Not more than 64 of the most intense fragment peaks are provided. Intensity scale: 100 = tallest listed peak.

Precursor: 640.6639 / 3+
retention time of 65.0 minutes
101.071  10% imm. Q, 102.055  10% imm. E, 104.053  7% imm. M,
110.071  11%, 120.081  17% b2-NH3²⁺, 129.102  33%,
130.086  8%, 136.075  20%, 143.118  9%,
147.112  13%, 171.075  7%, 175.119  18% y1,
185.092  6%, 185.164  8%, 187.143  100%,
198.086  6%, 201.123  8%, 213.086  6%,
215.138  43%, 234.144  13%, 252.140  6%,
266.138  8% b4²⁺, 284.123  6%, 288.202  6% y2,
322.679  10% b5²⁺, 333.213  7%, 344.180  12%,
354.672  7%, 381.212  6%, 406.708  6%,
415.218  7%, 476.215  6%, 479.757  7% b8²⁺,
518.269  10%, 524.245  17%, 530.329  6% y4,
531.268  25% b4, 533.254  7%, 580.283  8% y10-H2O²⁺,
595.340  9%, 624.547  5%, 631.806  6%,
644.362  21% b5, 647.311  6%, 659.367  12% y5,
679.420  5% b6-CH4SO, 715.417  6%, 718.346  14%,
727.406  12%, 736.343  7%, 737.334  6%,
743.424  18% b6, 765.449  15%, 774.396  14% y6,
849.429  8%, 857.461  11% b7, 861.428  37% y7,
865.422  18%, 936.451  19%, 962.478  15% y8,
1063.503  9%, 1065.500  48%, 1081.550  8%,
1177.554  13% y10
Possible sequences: {"RVM(ox)QLVNTTSDEELLR": "99%"}
Elemental formula: C79H138N24O29S
Protein match: VHS domain-containing protein (AXG93_1276s1050, A0A176WGY4)
Residues whose order the peaks leave open: R1-Q4, E13-L14

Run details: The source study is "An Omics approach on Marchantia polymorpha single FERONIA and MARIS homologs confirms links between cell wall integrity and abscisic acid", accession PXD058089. This sample is of Marchantia polymorpha origin. Conditions of this sample: run type: fraction series; material: thallus with rhizoids; pooled conditions: Tak-1, Tak-2, Mpfer-1, Mpmri-1; extract: strong cation exchange fractionation; fraction: SCX fraction 8. Peptides were generated by digestion with trypsin. Recorded with HCD fragmentation (instrument: Q Exactive Plus).